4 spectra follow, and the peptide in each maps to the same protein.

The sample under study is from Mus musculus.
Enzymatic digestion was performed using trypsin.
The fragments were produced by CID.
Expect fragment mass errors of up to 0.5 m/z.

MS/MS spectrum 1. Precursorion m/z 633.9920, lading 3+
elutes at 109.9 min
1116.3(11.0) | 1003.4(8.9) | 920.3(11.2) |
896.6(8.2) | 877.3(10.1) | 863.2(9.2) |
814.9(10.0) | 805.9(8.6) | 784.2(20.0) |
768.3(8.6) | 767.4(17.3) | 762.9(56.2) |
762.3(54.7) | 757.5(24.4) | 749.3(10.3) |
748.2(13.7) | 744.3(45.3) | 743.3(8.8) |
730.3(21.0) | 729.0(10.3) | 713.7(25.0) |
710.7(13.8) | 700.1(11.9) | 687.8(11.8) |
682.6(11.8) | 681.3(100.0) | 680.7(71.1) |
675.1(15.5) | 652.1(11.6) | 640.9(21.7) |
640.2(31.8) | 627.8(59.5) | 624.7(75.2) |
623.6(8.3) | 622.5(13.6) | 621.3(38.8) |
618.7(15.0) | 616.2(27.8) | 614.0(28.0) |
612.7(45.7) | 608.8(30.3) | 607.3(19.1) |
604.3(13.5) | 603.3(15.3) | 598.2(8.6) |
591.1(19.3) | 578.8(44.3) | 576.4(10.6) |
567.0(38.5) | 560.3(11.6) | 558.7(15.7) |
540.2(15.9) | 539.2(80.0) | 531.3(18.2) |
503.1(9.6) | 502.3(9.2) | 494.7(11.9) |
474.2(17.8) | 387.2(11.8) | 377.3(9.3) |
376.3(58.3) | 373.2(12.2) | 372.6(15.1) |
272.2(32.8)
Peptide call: [TMT6plex]-LC[Carbamidomethyl]QLPFQYFSDPR 99%
Marked peaks: y2 272.2, y3 387.2, y4 474.2, y5 621.3, y6 784.2, y9 2+ 578.8, b2 503.1, b4 744.3, b6 2+ 494.7, b7 2+ 558.7, b8 2+ 640.2, b10 2+ 757.5, b11 2+ 814.9, a3 or y5-H2O 603.3, y5 13C 622.5

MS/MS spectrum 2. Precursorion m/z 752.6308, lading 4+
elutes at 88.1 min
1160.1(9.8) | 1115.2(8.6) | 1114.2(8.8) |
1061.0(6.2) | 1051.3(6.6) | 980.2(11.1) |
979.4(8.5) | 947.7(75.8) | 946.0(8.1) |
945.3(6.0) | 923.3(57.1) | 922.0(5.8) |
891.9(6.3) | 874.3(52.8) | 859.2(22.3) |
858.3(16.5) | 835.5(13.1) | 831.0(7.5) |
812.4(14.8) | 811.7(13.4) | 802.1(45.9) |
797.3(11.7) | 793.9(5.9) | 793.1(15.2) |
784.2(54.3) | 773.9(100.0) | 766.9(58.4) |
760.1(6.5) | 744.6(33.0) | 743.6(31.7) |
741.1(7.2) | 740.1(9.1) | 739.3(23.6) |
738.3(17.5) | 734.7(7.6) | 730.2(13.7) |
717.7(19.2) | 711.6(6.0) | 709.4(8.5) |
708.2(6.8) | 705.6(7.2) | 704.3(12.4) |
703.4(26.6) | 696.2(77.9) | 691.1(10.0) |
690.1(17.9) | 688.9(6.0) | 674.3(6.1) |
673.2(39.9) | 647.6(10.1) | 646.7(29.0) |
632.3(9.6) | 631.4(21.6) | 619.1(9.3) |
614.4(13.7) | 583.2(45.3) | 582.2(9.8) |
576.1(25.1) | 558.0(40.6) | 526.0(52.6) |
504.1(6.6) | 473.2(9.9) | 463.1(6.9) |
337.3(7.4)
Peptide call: [TMT6plex]-FQNPGNYLELANRFPQQAWEEAR 99%
Marked peaks: y4 504.1, y5 690.1, y9 2+ 558.0, y10 2+ 631.4, y11 2+ 709.4, y12 2+ 766.9, y13 2+ 802.1, y14 2+ 858.3, y15 2+ 923.3, y16 2+ 979.4, y17 2+ 1061.0, y20 3+ 797.3, b3 619.1, b11 2+ 739.3, b13 2+ 874.3, b14 2+ 947.7, b18 2+ 1160.1, y13-H2O 2+ 793.1, y5 13C 691.1

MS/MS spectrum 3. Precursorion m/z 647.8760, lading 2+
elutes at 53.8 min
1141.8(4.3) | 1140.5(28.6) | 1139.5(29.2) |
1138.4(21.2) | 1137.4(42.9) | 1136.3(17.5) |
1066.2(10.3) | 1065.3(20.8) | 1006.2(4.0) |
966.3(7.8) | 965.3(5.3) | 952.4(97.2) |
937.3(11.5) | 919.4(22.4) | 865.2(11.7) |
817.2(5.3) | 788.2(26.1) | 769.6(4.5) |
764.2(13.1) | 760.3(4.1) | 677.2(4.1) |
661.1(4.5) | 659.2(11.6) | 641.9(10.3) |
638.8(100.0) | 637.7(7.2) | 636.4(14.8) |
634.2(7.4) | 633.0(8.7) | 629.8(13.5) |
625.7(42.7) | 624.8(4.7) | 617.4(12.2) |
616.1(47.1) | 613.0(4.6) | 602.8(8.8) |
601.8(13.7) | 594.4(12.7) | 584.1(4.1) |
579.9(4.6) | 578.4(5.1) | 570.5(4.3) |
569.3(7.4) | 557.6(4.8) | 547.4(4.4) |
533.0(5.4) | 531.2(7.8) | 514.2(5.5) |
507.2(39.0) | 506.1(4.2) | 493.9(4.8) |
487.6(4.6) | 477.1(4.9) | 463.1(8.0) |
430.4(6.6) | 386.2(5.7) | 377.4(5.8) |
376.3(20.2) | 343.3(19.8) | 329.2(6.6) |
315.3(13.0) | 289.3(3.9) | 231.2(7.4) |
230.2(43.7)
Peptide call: [TMT6plex]-ISTQEMK[TMT6plex] 99%
Marked peaks: y1 376.3, y2 507.2, y3 636.4, y4 764.2, y5 865.2, y6 952.4, b1 343.3, b2 430.4, b3 531.2, b4 659.2, b5 788.2, b6 919.4, a1 315.3, precursor-H2O 2+ 638.8, y1 13C 377.4

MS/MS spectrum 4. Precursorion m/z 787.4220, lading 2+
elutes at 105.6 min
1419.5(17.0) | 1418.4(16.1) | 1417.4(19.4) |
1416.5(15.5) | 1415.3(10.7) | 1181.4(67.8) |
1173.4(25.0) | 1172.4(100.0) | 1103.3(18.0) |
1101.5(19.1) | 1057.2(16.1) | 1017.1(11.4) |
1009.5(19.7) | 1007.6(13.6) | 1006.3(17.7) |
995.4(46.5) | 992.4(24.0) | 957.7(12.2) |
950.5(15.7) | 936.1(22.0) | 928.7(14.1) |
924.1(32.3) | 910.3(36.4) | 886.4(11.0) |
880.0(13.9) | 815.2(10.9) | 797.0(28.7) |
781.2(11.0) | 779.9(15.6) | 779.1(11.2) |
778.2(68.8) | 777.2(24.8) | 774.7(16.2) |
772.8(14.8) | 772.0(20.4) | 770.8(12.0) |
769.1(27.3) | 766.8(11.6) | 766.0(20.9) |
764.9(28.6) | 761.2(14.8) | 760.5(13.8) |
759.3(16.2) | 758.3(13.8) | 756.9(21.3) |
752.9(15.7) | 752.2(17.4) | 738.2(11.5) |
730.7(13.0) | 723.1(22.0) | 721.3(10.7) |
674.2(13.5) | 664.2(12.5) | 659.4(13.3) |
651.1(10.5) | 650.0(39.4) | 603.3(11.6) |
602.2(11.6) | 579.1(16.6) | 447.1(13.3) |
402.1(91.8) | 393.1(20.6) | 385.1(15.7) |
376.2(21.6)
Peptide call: [TMT6plex]-YWAFLFDNLR 99%
Marked peaks: y3 402.1, y5 664.2, y6 777.2, y7 924.1, y8 995.4, y9 1181.4, b1 393.1, b2 579.1, b3 650.0, b4 797.0, b5 910.3, b7 1172.4, y3-NH3 385.1, a4 769.1, precursor-H2O 2+ 778.2, b3 13C 651.1, b7 13C 1173.4

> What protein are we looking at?
S phase cyclin A-associated protein in the ER (Scaper, F8VQ70).

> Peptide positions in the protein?
YWAFLFDNLR (101-110), ISTQEMK (1079-1085), LCQLPFQYFSDPR (1298-1310), FQNPGNYLELANRFPQQAWEEAR (1367-1389).

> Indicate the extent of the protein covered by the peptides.
Residues covered: 53; residues in the protein: 1398; coverage: 4%.